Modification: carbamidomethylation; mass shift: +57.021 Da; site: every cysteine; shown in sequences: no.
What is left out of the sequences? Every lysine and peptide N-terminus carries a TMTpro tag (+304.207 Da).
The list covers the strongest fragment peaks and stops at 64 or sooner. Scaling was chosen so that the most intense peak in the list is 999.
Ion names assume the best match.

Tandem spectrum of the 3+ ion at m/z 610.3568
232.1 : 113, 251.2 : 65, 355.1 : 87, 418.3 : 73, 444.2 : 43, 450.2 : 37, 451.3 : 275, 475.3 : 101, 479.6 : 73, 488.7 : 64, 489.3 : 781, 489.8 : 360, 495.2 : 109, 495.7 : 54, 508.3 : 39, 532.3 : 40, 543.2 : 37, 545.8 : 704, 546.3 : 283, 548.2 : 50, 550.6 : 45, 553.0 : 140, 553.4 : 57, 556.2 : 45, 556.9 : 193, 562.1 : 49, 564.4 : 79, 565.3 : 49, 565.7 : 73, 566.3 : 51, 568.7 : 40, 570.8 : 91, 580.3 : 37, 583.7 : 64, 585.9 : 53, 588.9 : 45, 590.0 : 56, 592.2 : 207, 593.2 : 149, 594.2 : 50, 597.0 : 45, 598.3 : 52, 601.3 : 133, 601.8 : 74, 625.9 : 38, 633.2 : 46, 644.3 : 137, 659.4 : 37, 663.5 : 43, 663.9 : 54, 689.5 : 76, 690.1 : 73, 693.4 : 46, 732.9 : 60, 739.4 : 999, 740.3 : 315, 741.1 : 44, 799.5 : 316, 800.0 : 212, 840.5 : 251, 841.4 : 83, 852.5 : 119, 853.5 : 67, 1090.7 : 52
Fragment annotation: y2 +GR at 232.1; y4 +PD at 444.2; y5 +V at 543.2; y7 +PV at 739.4; y8 +L at 852.5; y9++ +H at 495.2; b1 +I at 418.3; b3 +PE at 644.3; b5 +PV at 840.5; b6++ +H at 489.3; b7 +L at 1090.7; b7++ at 545.8; b10++ +PVV at 693.4; b12++ +PD at 799.5; y7 isotope at 740.3; b5 isotope at 841.4; y8 isotope at 853.5
Matches:
  IPEPVHLPVVPDGR: 99%
Modifications: only the fixed ones; Calculated monoisotopic mass: 1828.0532 Da; Error: -2.5 ppm; Source protein: ABI gene family member 3 (ABI3, Q9P2A4); Taxon: Homo sapiens; Residues the ladder does not order: P2-E3, P4-V5, P8-V9, P11-D12, G13-R14

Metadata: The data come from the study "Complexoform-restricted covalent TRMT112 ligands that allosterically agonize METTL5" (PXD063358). The sample comes from Homo sapiens. The sample: strain: Ramos; material: cells; extract: streptavidin enrichment of probe-labelled proteins (protein-directed ABPP); method: TMT multiplex, MS3, Orbitrap; multiplexed conditions: DMSO or competitors FWG-1A, FWG-1B, FWG-2A, FWG-2B (50 µM, 3 h) followed by alkyne probes FWG-3A, FWG-3B, FWG-4A, FWG-4B (10 µM, 1 h); fraction: 07. Digestion of the proteins employed trypsin. Fragmentation | CID. Low-resolution MS/MS; allow 0.5 m/z on fragment masses.